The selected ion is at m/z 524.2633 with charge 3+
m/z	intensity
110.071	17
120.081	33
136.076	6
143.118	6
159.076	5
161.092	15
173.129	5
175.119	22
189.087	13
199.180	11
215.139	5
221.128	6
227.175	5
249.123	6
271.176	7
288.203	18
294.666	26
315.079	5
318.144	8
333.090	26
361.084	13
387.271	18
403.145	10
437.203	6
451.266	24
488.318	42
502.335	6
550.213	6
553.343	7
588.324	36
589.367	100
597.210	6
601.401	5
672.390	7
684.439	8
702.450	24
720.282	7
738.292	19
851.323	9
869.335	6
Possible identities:
* TSFTGEDMLTTVLR, probability 99%
Chemical formula: C67H111N17O24S
Calculated mass: 1569.7709 Da
Cleavages seen: 9 of 13
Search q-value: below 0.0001
Neutral mass: 1569.768 Da
Fragment matches: Imm-F 120.08; internal-TG 159.08; a2 161.09; y1 175.12; b2 189.09; internal-LT 215.14; internal-FT-28 221.13; internal-FT 249.12; y2-17 271.18; y2 288.20; b3-18 318.14; y3 387.27; internal-TGED 403.15; b4 437.20; y4 488.32; y5 589.37; y6-18 684.44; y6 702.45; b7-18 720.28; b7 738.29; b8-18 851.32; b8 869.34

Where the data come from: Experimental condition: organism: Synechococcus; treatment: cyanophage infection. The protease used was trypsin. Precursors were fragmented using HCD; instrument: Q Exactive.